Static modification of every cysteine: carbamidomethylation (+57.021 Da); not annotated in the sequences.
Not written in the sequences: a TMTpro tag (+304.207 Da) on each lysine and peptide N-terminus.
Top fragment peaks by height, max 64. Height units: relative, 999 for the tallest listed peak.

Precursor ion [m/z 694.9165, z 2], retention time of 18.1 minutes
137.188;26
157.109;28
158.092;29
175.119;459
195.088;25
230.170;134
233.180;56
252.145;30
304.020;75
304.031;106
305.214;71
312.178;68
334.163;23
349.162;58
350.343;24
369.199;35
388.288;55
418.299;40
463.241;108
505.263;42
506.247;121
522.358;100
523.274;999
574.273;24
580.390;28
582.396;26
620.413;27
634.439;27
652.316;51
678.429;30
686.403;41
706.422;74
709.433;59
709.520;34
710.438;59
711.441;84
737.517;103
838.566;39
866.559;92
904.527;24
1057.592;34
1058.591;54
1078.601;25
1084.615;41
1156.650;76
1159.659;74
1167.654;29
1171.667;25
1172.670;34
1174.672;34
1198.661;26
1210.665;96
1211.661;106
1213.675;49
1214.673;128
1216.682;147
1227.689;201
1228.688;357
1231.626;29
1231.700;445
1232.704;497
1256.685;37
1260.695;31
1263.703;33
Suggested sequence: KEPGGHR
Confidence: 95%
Modifications: only the fixed ones | Calculated mass: 1387.8181 Da | Mass error: +0.2 ppm | Bonds covered: 5 of 6 | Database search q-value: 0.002 | Protein's organism: Rattus norvegicus | Residues whose order the peaks leave open: P3-G4
Labelled peaks: y1-18 = 157.109, y1-17 = 158.092, y1 = 175.119, tag ion = 305.214, y2 = 312.178, internal PGGH = 349.162, y3 = 369.199, y5-17 = 506.247, y5 = 523.274, y6 = 652.316, p-17(2+) = 686.403, a1 = 709.520, b1 = 737.517, a2 = 838.566, b2 = 866.559

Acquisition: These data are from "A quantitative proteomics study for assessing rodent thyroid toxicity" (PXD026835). Derived from Rattus norvegicus. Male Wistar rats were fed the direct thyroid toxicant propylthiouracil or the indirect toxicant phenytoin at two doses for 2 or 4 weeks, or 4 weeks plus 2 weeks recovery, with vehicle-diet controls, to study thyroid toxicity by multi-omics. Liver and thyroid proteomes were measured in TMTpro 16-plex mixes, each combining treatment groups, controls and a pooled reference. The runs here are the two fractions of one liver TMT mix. Sample conditions: strain: Wistar (RjHan:WI), male; material: liver; fraction: 1. Enzymatic digestion was performed using trypsin. The measurements used Q Exactive HF as the mass spectrometer and HCD for fragmentation.